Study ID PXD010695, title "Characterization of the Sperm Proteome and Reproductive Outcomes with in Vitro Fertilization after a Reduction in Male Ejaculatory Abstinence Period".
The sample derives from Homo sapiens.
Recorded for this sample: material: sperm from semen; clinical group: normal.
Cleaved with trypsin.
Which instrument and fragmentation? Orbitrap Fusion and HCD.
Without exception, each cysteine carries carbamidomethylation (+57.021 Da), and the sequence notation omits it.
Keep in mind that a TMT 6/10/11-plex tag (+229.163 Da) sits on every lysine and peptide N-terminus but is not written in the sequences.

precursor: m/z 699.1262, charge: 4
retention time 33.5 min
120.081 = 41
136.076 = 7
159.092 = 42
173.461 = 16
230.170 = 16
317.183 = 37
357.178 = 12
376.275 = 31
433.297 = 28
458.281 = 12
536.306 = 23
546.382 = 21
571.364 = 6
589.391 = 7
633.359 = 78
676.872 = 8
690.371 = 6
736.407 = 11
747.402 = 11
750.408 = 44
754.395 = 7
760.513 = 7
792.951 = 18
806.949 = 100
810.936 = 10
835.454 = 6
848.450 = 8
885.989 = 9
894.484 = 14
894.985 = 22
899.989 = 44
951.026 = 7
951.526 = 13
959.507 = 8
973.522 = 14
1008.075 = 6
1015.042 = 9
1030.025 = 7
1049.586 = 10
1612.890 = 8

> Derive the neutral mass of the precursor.
2792.476 Da, the result of (m/z minus 1.00728) times 4.

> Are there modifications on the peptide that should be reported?
No.

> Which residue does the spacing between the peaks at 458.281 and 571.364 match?
Gap 113.083: leucine or isoleucine (L/I), residue mass 113.084.

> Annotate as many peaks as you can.
- 376.275: y1
- 536.306: y2
- 633.359: y3
- 317.183: y3²⁺
- 747.402: y4
- 848.450: y5
- 458.281: b2
- 571.364: b3
- 676.872: b10²⁺
- 750.408: b11²⁺
- 1612.890: b12
- 806.949: b12²⁺
- 899.989: b13²⁺
- 973.522: b14²⁺
- 1015.042: b15-H2O²⁺
- 120.081: immonium F
- 159.092: immonium W
- 230.170: whole tag

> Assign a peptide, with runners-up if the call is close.
* LDLPNRPETSFLWFTNPCK: 99%

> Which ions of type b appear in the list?
b2, b3, b10, b11, b12, b13 and b14.

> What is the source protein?
Myoferlin (MYOF, Q9NZM1), residues 1996 to 2014.